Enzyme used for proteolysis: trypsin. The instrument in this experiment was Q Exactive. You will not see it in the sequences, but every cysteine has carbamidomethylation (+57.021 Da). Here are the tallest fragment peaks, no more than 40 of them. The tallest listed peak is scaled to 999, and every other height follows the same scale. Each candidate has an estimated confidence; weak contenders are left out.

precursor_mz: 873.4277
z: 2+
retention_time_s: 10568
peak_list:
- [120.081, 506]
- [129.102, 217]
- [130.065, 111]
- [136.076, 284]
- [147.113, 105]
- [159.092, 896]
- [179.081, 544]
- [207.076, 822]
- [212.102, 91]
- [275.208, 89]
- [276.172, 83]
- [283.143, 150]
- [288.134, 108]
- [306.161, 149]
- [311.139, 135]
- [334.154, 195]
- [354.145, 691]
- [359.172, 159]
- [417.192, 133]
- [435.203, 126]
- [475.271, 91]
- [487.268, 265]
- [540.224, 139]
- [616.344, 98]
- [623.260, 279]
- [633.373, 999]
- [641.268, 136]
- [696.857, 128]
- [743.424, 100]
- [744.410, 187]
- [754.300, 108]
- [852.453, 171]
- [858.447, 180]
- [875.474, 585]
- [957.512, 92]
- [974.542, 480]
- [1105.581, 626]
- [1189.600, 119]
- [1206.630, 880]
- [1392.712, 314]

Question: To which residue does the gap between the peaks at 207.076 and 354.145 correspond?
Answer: The gap amounts to 147.069; the matching residue is phenylalanine (F) at residue mass 147.068.

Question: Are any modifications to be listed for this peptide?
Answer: Yes, it carries carbamylation on the N-terminus.

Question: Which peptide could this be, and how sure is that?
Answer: (carb)-YFWTMVNQPNFKK [probable]

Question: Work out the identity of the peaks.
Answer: y5 (633.373) | W immonium (159.092) | y10 (1206.630) | b1 (207.076) | b2 (354.145) | y9 (1105.581) | y7 (875.474) | a1 (179.081) | F immonium (120.081) | y8 (974.542) | y11 (1392.712) | Y immonium (136.076) | b4-H2O (623.260) | int(PNFK) (487.268) | y1-H2O (129.102) | int(FW) (334.154) | y6-NH3 (744.410) | y7-NH3 (858.447) | int(PNF) (359.172) | int(FW-CO) (306.161) | b3 (540.224) | b4 (641.268) | int(FWT-H2O) (417.192) | y11^2+ (696.857) | int(FWT) (435.203) | y10-NH3 (1189.600) | b5-H2O (754.300) | int(WT) (288.134) | y1 (147.113) | y5-NH3 (616.344) | y8-NH3 (957.512) | int(PN) (212.102) | y2 (275.208) | int(FK) (276.172)

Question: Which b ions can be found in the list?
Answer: b1, b2, b3 and b4.

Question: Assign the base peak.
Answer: Peak m/z 633.373 -> y5: the last 5 residues (PNFKK), charge 1+.

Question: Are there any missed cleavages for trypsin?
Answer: 1, on the C-terminal side of K12.